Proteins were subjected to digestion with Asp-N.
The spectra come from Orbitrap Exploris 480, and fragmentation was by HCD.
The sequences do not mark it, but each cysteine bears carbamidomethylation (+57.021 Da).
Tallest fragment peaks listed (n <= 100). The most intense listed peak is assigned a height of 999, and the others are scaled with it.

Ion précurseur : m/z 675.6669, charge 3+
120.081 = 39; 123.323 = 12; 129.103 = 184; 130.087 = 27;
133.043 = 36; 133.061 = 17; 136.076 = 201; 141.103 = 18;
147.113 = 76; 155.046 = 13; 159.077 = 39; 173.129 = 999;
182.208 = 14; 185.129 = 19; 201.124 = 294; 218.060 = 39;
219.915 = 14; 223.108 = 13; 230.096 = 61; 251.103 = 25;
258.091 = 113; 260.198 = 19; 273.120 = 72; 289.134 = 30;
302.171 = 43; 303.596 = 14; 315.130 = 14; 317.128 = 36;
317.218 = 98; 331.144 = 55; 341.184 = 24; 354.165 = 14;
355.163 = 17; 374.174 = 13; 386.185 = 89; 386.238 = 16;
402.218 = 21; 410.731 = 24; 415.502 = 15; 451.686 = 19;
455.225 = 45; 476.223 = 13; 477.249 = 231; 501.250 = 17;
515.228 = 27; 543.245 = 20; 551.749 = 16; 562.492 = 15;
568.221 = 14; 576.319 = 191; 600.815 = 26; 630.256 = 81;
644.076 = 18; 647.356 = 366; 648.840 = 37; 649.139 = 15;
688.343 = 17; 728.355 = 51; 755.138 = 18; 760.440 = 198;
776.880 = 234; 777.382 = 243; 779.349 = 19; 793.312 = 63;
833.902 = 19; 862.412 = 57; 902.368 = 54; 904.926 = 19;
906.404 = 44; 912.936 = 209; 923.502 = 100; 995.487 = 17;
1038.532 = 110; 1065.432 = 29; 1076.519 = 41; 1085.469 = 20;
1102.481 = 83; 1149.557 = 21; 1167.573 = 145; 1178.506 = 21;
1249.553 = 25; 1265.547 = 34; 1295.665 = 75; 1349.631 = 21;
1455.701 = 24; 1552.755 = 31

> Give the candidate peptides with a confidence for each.
SLTGNPCKEDYLAVCGLK
Chance of being right: 0.99

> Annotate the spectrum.
- 147.11: y1 +K
- 260.20: y2 +L
- 317.22: y3 +G
- 477.25: y4 +C
- 576.32: y5 +V
- 647.36: y6 +A
- 760.44: y7 +L
- 923.50: y8 +Y
- 1038.53: y9 +D
- 1167.57: y10 +E
- 1295.67: y11 +K
- 1455.70: y12 +C
- 728.36: y12^2
- 1552.76: y13 +P
- 776.88: y13^2
- 833.90: y14^2 +N
- 862.41: y15^2 +G
- 912.94: y16^2 +T
- 201.12: b2 +SL
- 302.17: b3 +T
- 1102.48: b10
- 551.75: b10^2
- 1265.55: b11 +Y
- 129.10: y1-18
- 130.09: y1-17
- 1149.56: y10-18
- 341.18: b4-18
- 455.23: b5-18
- 1085.47: b10-17
- 173.13: a2
- 159.08: internal TG
- 185.13: internal LA
- 218.06: internal CG
- 230.10: internal PC-28
- 258.09: internal PC
- 273.12: internal TGN
- 289.13: internal CK
- 317.13: internal VCG
- 331.14: internal AVC
- 386.19: internal PCK
- 515.23: internal PCKE
- 630.26: internal PCKED
- 133.04: Imm-C(cam)
- 136.08: Imm-Y
- 777.38: y13^2+i

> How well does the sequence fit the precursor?
A theoretical m/z of 675.6642 puts the error at +4.0 ppm.

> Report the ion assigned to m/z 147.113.
m/z 147.113 is identified as y1, representing the last residue (K), charge 1+.

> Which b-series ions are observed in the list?
b2, b3, b10 and b11.

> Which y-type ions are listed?
y1, y2, y3, y4, y5, y6, y7, y8, y9, y10, y11, y12, y13, y14, y15 and y16.